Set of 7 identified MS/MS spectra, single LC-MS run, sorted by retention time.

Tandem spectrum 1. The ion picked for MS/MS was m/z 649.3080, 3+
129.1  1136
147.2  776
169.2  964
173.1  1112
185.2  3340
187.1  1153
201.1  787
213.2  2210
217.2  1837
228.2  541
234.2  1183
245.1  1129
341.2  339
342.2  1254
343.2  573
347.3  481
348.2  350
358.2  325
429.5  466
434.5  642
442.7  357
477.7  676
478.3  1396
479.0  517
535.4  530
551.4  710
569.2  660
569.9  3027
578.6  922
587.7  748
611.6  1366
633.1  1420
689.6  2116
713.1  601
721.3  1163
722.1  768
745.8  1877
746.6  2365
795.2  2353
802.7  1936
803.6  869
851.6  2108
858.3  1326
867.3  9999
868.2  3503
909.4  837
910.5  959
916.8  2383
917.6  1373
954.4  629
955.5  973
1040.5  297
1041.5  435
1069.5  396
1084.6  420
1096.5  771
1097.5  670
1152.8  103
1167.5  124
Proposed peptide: IMLFTNEDDPHGRDSAK, 99%
Assignments:
129.1 y1-H2O
147.2 y1
201.1 y2-NH3
245.1 b2
358.2 b3
434.5 y8++
611.6 y16+++
633.1 y6
721.3 y13++
795.2 y14++
851.6 y15++
867.3 y8
868.2 y8 13C
916.8 y16++

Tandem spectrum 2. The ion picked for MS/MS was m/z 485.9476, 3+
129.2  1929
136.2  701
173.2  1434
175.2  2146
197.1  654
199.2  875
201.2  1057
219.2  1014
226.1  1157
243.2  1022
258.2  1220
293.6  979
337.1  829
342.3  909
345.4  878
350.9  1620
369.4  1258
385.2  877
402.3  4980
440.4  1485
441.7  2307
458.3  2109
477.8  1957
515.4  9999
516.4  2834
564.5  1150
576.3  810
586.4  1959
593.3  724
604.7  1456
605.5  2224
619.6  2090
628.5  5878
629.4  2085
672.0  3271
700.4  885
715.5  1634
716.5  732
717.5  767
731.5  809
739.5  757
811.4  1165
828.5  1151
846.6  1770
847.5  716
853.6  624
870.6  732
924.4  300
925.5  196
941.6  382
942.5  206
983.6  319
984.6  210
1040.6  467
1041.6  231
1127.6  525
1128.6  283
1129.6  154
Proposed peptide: KESLQNQLINIR, 99%
Assignments:
173.2 b3++
175.2 y1
258.2 b2
350.9 b6++
385.2 y3-NH3
402.3 y3
440.4 b4-H2O
458.3 b4
515.4 y4
516.4 y4 13C
586.4 b5
628.5 y5
629.4 y5 13C
700.4 b6
739.5 y6-NH3
811.4 b7-NH3
828.5 b7
853.6 y7-NH3
870.6 y7
924.4 b8-NH3
925.5 b8-NH3 13C
941.6 b8
942.5 b8 13C

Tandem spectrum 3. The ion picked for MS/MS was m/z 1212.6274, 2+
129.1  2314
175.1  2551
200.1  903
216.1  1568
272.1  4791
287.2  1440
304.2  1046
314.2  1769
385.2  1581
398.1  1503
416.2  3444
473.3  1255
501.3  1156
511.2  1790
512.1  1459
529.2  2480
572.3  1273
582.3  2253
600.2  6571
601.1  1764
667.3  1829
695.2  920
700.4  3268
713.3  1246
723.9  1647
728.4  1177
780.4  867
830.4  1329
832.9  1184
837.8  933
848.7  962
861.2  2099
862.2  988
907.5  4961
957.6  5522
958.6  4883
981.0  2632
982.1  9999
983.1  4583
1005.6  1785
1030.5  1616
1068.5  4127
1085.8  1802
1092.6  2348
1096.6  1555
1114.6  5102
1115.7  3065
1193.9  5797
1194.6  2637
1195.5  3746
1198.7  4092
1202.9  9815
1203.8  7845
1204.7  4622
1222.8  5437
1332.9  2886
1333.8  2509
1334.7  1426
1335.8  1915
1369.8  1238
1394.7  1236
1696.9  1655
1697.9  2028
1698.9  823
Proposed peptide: SQAELAKPQELQASQDQVAQVR, 99%
Assignments:
175.1 y1
216.1 b2
287.2 b3
385.2 y3-NH3
398.1 b4-H2O
416.2 b4
473.3 y4
501.3 a5
511.2 b5-H2O
529.2 b5
572.3 y5
582.3 b6-H2O
600.2 b6
601.1 b6 13C
700.4 y6
728.4 b7
1030.5 y9
1195.5 b11
1394.7 b13
1696.9 y15
1697.9 y15 13C

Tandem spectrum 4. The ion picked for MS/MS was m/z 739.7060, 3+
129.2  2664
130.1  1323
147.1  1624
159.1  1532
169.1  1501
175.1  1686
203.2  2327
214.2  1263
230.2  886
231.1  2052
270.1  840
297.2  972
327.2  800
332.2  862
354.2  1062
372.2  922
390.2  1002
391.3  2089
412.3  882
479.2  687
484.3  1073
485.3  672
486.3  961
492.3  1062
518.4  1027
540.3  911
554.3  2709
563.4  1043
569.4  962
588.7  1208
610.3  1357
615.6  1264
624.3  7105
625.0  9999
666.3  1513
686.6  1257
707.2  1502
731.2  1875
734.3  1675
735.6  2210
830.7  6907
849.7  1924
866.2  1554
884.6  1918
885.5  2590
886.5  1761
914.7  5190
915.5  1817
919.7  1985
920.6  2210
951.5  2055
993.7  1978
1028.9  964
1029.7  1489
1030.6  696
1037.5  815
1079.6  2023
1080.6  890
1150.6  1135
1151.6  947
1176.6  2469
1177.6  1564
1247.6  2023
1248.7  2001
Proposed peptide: SGSASPAPGDTLPWNLPKHER, 99%
Assignments:
159.1 immonium W
175.1 y1
214.2 b3-H2O
372.2 b5-H2O
390.2 b5
540.3 b7-H2O or y8++
554.3 y14+++
569.4 y4
610.3 y16+++
666.3 y5
830.7 y14++
866.2 y15++
914.7 y16++
993.7 y18++
1037.5 y19++
1079.6 y8
1080.6 y8 13C
1176.6 y9
1177.6 y9 13C

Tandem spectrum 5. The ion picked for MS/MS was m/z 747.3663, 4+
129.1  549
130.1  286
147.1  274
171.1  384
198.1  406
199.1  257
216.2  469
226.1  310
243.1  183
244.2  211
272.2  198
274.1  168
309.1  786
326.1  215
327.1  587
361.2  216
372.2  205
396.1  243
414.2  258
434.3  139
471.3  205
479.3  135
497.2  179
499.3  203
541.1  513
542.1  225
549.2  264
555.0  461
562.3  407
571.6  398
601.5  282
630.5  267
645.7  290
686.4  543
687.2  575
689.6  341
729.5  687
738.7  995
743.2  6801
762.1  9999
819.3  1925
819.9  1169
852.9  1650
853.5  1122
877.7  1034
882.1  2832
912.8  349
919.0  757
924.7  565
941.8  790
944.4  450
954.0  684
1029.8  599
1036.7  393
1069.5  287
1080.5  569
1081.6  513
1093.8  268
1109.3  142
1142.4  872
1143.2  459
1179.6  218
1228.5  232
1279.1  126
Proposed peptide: QSQSTGDPQGLQDRPSCFIPRVPGNSSK, 90%
Assignments:
129.1 y1-H2O
147.1 y1
198.1 b2-H2O
326.1 b3-H2O
327.1 b3-NH3
471.3 y9++
601.5 y11++
743.2 prec-H2O++++
762.1 y21+++
819.3 y23+++
852.9 y24+++
882.1 y25+++
944.4 y17++
1093.8 y20++
1142.4 y21++

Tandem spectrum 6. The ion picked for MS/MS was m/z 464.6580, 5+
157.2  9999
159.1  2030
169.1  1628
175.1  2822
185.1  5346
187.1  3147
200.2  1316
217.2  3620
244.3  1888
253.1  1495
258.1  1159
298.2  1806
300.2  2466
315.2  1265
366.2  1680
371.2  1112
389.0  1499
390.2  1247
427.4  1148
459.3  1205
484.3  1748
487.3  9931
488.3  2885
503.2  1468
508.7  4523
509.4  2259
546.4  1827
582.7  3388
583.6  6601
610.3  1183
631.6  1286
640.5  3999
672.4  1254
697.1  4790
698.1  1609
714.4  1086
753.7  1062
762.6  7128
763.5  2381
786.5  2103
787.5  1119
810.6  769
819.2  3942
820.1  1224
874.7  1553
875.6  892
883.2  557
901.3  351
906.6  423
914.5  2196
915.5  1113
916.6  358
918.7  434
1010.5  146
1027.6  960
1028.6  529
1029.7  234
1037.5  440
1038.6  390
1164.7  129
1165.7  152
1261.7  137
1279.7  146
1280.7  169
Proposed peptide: ALLADAQIMLDHLKNNAPSKR, 99%
Assignments:
157.2 a2 or y1-H2O
175.1 y1
185.1 b2
244.3 y4++
298.2 b3
389.0 y10+++
427.4 y11+++
484.3 b5
487.3 y4
488.3 y4 13C
508.7 y13+++
546.4 y14+++
582.7 y10++
640.5 y11++
672.4 y6
697.1 y12++
762.6 y13++
786.5 y7
787.5 y7 13C
819.2 y14++
883.2 y15++
914.5 y8
915.5 y8 13C
918.7 y16++
1027.6 y9
1028.6 y9 13C
1164.7 y10
1279.7 y11

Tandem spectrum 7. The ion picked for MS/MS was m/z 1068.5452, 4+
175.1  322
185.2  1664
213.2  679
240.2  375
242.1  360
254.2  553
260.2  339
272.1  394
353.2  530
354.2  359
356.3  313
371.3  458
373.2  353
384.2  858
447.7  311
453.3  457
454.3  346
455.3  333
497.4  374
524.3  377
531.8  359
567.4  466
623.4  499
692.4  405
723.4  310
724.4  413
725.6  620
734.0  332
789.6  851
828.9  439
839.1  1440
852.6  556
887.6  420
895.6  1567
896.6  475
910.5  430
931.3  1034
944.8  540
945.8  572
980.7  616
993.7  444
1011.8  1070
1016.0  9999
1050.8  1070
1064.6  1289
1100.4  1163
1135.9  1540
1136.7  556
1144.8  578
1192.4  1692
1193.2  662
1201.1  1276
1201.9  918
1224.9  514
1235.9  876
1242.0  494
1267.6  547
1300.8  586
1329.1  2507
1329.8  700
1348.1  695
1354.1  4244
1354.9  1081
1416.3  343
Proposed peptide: VIPDSDAHRAGLQEGDQVLAVNDVDFQDIEHSKAVEILK, 90%
Assignments:
185.2 a2
213.2 b2
242.1 y2-H2O
260.2 y2
356.3 y3-NH3
373.2 y3
531.8 b10++
887.6 y8
895.6 b17++
1050.8 y18++
1100.4 y19++
1135.9 y20++
1192.4 y21++ or b23-H2O++
1201.1 b23++
1354.1 y37+++ or y24-H2O++

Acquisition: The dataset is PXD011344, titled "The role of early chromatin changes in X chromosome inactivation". Species of origin: Mus musculus. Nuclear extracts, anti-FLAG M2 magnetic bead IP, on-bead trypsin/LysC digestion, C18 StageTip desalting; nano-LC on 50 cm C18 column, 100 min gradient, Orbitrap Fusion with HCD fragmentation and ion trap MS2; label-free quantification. Conditions of this sample: strain: TX1072 female embryonic stem cell line or derived clone; material: embryonic stem cell nuclear extract; extract: anti-FLAG immunoprecipitation, on-bead digest. Digested with trypsin. MS instrument: Orbitrap Fusion | fragmentation: HCD. Fragment masses are of low resolution, good to about 0.5 m/z.